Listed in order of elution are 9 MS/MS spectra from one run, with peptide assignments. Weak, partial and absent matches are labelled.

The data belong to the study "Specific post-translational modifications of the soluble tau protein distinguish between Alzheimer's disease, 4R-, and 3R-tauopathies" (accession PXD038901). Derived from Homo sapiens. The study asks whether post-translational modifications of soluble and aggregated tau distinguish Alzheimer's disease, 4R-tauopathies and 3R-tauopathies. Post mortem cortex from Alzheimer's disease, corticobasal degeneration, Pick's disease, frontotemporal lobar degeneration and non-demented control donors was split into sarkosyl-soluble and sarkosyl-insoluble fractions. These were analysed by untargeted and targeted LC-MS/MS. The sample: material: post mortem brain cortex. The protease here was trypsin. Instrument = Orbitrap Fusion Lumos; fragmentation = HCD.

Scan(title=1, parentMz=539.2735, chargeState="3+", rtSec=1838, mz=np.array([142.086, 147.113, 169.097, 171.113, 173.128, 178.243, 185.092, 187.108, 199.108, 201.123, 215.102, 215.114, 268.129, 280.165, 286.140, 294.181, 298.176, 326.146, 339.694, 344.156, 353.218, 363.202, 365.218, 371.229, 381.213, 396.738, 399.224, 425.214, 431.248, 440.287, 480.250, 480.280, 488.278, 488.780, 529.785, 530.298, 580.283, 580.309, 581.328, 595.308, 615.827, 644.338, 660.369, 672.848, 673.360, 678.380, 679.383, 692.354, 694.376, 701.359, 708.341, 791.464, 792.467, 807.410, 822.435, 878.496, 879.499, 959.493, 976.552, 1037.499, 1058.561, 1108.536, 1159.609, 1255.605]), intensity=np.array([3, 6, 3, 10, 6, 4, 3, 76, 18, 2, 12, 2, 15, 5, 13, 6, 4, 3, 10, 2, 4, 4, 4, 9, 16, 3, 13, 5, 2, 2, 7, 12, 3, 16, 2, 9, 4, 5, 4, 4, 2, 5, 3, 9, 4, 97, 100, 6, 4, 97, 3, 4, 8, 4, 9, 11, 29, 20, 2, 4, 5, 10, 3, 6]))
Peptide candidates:
1) DVGGGATVHQVTEAFK	very high, 99%
Elemental formula: C70H110N20O24
Observed mass: 1614.799 Da
Peptide ends: one end was not made by the enzyme
Peaks accounted for: 147.113 [y1]; 187.108 [a2]; 215.102 [b2]; 294.181 [y2]; 365.218 [y3]; 480.250 [y8^2]; 529.785 [y9^2]; 580.309 [y10^2]; 595.308 [y5]; 615.827 [y11^2]; 644.338 [y12^2]; 672.848 [y13^2]; 692.354 [y14-18^2]; 694.376 [y6]; 701.359 [y14^2]; 822.435 [y7]; 959.493 [y8]; 1058.561 [y9]; 1159.609 [y10]

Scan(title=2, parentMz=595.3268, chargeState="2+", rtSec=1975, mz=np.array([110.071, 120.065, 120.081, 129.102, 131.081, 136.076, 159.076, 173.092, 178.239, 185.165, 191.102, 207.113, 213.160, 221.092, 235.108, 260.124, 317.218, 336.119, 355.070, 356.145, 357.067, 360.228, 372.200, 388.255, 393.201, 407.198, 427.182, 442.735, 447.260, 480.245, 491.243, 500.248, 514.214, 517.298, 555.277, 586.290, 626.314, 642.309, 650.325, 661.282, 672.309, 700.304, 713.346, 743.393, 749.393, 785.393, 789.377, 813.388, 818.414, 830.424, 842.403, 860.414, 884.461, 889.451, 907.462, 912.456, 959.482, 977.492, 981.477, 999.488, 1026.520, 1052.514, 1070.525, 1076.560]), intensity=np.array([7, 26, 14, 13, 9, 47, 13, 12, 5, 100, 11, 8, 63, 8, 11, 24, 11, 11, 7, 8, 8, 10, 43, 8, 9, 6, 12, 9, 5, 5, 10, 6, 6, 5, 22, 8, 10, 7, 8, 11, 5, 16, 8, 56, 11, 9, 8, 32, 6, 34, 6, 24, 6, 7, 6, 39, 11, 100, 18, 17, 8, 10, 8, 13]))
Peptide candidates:
1) IVFSPEEAKAV	very high, 99%
Elemental formula: C55H88N12O17
Observed mass: 1188.639 Da
Peptide ends: one end was not made by the enzyme
Peaks accounted for: 120.081 [F immonium]; 185.165 [a2]; 207.113 [FS-28 internal]; 213.160 [b2]; 235.108 [FS internal]; 317.218 [y3]; 356.145 [PEE internal]; 360.228 [b3]; 372.200 [y7^2]; 388.255 [y4]; 407.198 [y8-17^2]; 427.182 [PEEA internal]; 447.260 [b4]; 480.245 [y9-18^2]; 517.298 [y5]; 555.277 [PEEAK internal]; 626.314 [PEEAKA internal]; 743.393 [y7]; 830.424 [y8]; 959.482 [y9-18]; 977.492 [y9]; 1076.560 [y10]

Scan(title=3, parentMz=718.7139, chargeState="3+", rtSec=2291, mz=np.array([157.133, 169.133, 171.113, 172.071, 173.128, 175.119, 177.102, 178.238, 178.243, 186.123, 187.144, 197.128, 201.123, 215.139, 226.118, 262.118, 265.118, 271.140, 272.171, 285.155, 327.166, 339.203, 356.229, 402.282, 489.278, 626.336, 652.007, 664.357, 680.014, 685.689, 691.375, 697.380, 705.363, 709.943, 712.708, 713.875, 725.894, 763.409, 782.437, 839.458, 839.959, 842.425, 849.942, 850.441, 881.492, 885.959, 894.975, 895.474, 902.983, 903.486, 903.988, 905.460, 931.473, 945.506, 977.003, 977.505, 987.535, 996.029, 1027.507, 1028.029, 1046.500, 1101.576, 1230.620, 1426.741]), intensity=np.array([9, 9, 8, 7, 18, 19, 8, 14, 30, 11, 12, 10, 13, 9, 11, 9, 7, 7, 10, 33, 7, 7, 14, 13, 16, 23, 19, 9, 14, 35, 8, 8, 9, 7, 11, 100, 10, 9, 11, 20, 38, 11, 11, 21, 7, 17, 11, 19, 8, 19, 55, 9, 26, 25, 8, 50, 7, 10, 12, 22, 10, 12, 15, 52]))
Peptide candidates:
1) IGNVASSVPVENFTIHGGLSR	very high, 99%
Elemental formula: C94H152N28O30
Observed mass: 2153.120 Da
Peptide ends: one end was not made by the enzyme
Peaks accounted for: 171.113 [b2]; 175.119 [y1]; 271.140 [GNV internal]; 285.155 [b3]; 489.278 [y5]; 626.336 [y6]; 705.363 [y13-17^2]; 712.708 [p-18^3]; 713.875 [y13^2]; 763.409 [y14^2]; 850.441 [y16^2]; 885.959 [y17^2]; 987.535 [y9]; 1101.576 [y10]; 1230.620 [y11]; 1426.741 [y13]

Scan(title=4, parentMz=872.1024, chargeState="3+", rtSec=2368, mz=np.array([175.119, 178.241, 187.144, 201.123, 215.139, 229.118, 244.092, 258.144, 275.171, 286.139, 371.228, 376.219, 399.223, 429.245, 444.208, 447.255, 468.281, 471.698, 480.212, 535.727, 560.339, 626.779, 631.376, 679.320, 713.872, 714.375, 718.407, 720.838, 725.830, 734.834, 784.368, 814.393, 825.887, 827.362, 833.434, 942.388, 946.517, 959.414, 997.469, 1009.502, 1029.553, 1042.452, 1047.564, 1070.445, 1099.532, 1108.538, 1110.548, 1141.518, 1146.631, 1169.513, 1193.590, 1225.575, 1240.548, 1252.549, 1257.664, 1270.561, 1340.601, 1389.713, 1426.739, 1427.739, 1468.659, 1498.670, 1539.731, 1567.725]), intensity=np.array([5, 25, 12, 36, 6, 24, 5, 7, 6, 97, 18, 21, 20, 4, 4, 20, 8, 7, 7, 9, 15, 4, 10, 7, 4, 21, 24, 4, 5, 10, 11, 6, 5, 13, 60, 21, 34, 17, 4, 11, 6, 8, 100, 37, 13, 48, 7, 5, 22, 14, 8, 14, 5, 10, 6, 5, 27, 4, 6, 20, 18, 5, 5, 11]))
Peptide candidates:
1) DLGLPNRDQTDDQVTIDSALATQK	very high, 99%
Elemental formula: C108H180N32O43
Observed mass: 2613.285 Da
Peptide ends: one end was not made by the enzyme
Peaks accounted for: 187.144 [TI-28 internal]; 201.123 [a2]; 215.139 [TI internal]; 229.118 [b2]; 244.092 [DQ internal]; 258.144 [a3]; 275.171 [y2]; 286.139 [b3]; 371.228 [a4]; 376.219 [y3]; 399.223 [b4]; 429.245 [y4-18]; 444.208 [DQVT internal]; 447.255 [y4]; 560.339 [y5]; 631.376 [y6]; 718.407 [y7]; 725.830 [b13-18^2]; 734.834 [b13^2]; 784.368 [b14^2]; 825.887 [b15-18^2]; 833.434 [y8]; 946.517 [y9]; 1009.502 [b9]; 1029.553 [y10-18]; 1047.564 [y10]; 1099.532 [y20-18^2]; 1108.538 [y20^2]; 1110.548 [b10]; 1146.631 [y11]; 1193.590 [y22^2]; 1225.575 [b11]; 1257.664 [y12-17]; 1340.601 [b12]; 1389.713 [y13]; 1468.659 [b13]; 1539.731 [a14]; 1567.725 [b14]

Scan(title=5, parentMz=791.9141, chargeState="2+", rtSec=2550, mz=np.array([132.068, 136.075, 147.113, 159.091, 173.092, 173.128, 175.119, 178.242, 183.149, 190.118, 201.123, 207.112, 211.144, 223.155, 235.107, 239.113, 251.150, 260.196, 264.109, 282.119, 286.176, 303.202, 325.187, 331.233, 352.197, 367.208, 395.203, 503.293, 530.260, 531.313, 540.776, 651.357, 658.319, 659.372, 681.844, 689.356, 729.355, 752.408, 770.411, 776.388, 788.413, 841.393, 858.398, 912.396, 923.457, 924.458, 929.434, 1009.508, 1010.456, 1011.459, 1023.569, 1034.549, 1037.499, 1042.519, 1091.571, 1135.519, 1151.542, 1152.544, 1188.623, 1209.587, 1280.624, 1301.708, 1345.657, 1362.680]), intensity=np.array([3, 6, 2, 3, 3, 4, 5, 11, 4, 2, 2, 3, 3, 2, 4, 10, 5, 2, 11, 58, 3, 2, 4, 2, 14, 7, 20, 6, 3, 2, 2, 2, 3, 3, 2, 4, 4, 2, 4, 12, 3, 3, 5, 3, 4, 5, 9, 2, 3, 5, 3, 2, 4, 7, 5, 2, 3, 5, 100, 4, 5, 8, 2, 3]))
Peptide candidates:
1) [Carbamyl]-THLPGFVEQAEALK	high, 90%
Elemental formula: C71H111N19O22
Observed mass: 1581.814 Da
Peaks accounted for: 147.113 [y1]; 183.149 [LP-28 internal]; 211.144 [LP internal]; 223.155 [HL-28 internal]; 251.150 [HL internal]; 260.196 [y2]; 264.109 [b2-18]; 282.119 [b2]; 331.233 [y3]; 367.208 [a3]; 395.203 [b3]; 530.260 [PGFVE internal]; 531.313 [y5]; 651.357 [y12^2]; 658.319 [PGFVEQ internal]; 659.372 [y6]; 788.413 [y7]; 924.458 [b8]; 1034.549 [y9]; 1091.571 [y10]; 1188.623 [y11]; 1301.708 [y12]

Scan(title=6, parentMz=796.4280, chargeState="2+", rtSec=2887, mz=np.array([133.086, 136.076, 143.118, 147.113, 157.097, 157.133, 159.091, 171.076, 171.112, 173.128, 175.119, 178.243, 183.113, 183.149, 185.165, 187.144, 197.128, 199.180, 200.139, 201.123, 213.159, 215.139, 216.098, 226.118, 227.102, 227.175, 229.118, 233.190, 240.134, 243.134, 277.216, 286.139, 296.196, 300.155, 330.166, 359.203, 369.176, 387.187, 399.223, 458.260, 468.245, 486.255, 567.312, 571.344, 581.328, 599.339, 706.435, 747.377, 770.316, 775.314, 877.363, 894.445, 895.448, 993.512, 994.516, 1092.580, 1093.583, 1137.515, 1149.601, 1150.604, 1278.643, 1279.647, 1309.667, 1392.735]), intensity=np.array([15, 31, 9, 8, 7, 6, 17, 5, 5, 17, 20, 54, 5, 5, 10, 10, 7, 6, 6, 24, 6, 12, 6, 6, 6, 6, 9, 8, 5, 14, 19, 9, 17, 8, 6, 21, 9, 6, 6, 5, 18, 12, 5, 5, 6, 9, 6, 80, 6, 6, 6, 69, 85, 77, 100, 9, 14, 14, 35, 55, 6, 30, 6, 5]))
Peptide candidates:
1) LSLEGVVFPYQPSR	very high, 99%
Elemental formula: C74H114N18O21
Observed mass: 1590.841 Da
Peptide ends: one end was not made by the enzyme
Peaks accounted for: 136.076 [Y immonium]; 173.128 [a2]; 175.119 [y1]; 183.113 [b2-18]; 201.123 [b2]; 286.139 [EGV internal]; 296.196 [b3-18]; 300.155 [LEG internal]; 330.166 [SLE internal]; 359.203 [y3]; 387.187 [SLEG internal]; 399.223 [LEGV internal]; 571.344 [a6]; 581.328 [b6-18]; 599.339 [b6]; 747.377 [y6]; 894.445 [y7]; 993.512 [y8]; 1092.580 [y9]; 1149.601 [y10]; 1278.643 [y11]

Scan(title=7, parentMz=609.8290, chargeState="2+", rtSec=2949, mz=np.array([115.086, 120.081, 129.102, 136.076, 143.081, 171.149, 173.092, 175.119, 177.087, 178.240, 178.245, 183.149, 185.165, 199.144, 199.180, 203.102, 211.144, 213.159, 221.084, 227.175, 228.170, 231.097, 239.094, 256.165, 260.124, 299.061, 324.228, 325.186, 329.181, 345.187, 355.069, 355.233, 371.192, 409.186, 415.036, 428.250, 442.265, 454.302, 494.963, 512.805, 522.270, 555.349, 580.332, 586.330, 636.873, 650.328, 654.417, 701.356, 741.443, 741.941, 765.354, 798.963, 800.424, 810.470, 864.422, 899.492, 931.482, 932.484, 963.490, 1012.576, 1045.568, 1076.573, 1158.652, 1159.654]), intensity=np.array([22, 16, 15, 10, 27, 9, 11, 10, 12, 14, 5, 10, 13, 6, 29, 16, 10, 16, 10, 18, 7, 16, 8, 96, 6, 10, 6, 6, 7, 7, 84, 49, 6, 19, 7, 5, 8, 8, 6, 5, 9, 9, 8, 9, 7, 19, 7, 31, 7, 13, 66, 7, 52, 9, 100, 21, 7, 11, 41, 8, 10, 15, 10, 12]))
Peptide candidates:
1) [Carbamyl]-VLVVDQLSM[Oxidation]R	high, 85%
2) something else	very low, 15%
Elemental formula: C51H91N15O17S
Observed mass: 1217.643 Da
Peaks accounted for: 115.086 [a1]; 143.081 [b1]; 171.149 [VV-28 internal]; 175.119 [y1]; 185.165 [LV-28 internal]; 199.144 [VV internal]; 213.159 [LV internal]; 228.170 [a2]; 256.165 [b2]; 329.181 [QLS internal]; 345.187 [y3-64]; 355.233 [b3]; 409.186 [y3]; 454.302 [b4]; 522.270 [y4]; 586.330 [y5-64]; 650.328 [y5]; 701.356 [y6-64]; 765.354 [y6]; 800.424 [y7-64]; 810.470 [b7]; 864.422 [y7]; 899.492 [y8-64]; 963.490 [y8]; 1012.576 [y9-64]; 1076.573 [y9]

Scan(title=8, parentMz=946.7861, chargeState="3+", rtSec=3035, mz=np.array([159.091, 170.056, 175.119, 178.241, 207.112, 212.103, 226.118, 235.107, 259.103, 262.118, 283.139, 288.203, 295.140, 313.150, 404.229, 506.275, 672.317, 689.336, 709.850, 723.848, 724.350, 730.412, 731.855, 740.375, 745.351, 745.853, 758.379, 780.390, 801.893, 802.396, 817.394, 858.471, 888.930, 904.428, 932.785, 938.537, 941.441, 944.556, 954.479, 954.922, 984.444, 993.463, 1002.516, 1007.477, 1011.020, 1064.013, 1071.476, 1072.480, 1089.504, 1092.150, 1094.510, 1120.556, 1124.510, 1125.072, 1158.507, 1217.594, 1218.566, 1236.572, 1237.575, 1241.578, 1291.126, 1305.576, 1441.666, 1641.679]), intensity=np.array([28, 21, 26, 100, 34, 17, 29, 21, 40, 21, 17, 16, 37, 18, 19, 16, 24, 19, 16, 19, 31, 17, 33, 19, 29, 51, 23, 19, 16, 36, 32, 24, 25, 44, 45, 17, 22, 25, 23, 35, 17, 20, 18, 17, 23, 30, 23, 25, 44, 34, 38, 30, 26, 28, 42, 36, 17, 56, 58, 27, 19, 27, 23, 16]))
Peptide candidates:
1) [Carbamyl]-SGAFGHLFRPDNFIFGQSGAGNNWAK	very low, 35%
2) something else	moderate, 65%
Observed mass: 2837.336 Da
Peaks accounted for: 159.091 [W immonium]; 170.056 [b2-18]; 259.103 [b3]; 404.229 [y3]; 689.336 [y6]; 745.351 [b13^2]; 745.853 [b13^2 M+1]; 801.893 [b14^2]; 817.394 [y8]; 904.428 [y9]; 1072.480 [y11-17]; 1089.504 [y11]; 1218.566 [y12-18]; 1236.572 [y12]; 1237.575 [y12 M+1]

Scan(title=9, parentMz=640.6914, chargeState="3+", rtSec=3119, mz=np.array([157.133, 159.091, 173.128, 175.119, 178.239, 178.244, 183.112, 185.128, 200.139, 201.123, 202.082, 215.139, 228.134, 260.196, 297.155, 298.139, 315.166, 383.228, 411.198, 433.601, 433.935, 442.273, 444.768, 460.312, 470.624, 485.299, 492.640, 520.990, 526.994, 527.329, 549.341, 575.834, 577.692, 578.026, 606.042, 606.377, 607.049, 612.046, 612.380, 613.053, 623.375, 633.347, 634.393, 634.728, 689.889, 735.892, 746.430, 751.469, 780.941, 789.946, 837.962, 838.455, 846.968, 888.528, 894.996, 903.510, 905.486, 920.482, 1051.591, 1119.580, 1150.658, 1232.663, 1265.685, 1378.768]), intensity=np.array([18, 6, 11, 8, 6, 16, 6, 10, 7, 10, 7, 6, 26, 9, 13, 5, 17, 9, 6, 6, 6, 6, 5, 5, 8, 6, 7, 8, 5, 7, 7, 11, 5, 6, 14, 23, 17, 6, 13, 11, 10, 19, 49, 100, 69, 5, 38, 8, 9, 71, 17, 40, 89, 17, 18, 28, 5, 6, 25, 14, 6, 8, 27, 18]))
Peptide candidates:
1) [Carbamyl]-ALNSIIDVYHKYSLIK	moderate, 65%
2) something else	very low, 35%
Observed mass: 1919.052 Da
Peaks accounted for: 173.128 [SI-28 internal]; 183.112 [SI-18 internal]; 200.139 [a2]; 201.123 [SI internal]; 202.082 [NS internal]; 228.134 [b2]; 260.196 [y2]; 297.155 [LNS-18 internal]; 315.166 [LNS internal]; 411.198 [b4-18]; 444.768 [y7^2]; 460.312 [y4]; 575.834 [y9^2]; 623.375 [y5]; 633.347 [y10^2]; 689.889 [y11^2]; 746.430 [y12^2]; 751.469 [y6]; 780.941 [y13-18^2]; 789.946 [y13^2]; 837.962 [y14-18^2]; 838.455 [y14-17^2]; 846.968 [y14^2]; 888.528 [y7]; 894.996 [y15-17^2]; 903.510 [y15^2]; 1051.591 [y8]; 1150.658 [y9]; 1265.685 [y10]; 1378.768 [y11]